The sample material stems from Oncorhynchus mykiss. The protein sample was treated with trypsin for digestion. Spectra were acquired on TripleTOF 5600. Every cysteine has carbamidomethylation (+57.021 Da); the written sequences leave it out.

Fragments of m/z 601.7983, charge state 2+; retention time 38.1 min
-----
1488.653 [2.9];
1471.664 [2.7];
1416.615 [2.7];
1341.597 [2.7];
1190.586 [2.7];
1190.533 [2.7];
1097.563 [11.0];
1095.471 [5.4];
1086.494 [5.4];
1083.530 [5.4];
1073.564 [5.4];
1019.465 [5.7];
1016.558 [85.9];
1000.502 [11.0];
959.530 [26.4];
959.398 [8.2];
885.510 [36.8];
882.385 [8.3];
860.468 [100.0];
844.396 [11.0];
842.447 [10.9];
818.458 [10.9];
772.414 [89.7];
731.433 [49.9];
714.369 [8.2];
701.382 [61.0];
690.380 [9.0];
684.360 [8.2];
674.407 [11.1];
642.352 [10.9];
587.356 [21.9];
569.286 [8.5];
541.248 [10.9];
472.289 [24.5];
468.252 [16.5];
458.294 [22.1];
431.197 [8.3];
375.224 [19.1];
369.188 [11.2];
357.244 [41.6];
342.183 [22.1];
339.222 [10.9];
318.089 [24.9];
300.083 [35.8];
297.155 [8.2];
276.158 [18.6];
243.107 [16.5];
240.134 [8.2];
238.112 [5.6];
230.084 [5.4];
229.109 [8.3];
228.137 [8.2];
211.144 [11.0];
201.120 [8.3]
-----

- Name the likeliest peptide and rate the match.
  DSDLANETPLK (almost certain, 99%)

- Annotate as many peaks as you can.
  300.08: b3-H2O
318.09: b3
342.18: y6-H2O^2+
357.24: y3
458.29: y4
684.36: y6-NH3
701.38: y6
772.41: y7
885.51: y8